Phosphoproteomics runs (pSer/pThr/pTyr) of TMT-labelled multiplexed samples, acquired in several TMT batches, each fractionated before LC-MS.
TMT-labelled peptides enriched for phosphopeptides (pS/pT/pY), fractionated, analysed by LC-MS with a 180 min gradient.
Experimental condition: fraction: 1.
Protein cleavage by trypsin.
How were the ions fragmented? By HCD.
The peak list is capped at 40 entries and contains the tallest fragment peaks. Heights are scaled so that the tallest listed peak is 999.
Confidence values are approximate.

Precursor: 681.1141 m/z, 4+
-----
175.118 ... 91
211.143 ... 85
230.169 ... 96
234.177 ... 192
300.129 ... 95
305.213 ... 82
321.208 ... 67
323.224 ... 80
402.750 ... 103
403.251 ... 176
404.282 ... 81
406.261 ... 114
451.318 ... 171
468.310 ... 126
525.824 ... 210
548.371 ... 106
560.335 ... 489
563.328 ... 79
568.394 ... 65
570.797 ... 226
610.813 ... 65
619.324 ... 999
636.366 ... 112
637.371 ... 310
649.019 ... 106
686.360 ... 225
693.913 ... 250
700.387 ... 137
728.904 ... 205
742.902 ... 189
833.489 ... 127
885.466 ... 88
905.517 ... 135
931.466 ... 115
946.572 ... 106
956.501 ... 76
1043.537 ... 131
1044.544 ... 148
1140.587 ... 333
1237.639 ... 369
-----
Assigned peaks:
619.324 → y11++
560.335 → b5-H3PO4++
1237.639 → y11
1140.587 → y10
637.371 → b7-H3PO4++
693.913 → b8-H3PO4++
570.797 → y10++
686.360 → b7++
525.824 → b4++
742.902 → b8++
1044.544 → y9 13C
700.387 → y5
1043.537 → y9
468.310 → b3++
406.261 → b1
175.118 → y1
885.466 → y7
211.143 → internal IP
305.213 → whole tag
563.328 → y4
956.501 → y8
610.813 → y11-NH3++
Ranked matches:
- (+304.21)-TPK(+304.21)DS(+79.97)PGIPPSANAHQLFR | firm, 98%
PTMs: a TMTpro tag on the N-terminus, a TMTpro tag on K3 and phosphorylation on S5
Chemical formula: C106[13C]14H192N29[15N]4O36P
Error: -0.9 ppm
Share of listed intensity explained: 69%
Cleavages seen: 12 of 18
Neutral mass: 2720.427 Da
Order not fixed by the main ion series: P2-K3, S5-G7, N13-A14, Q16-F18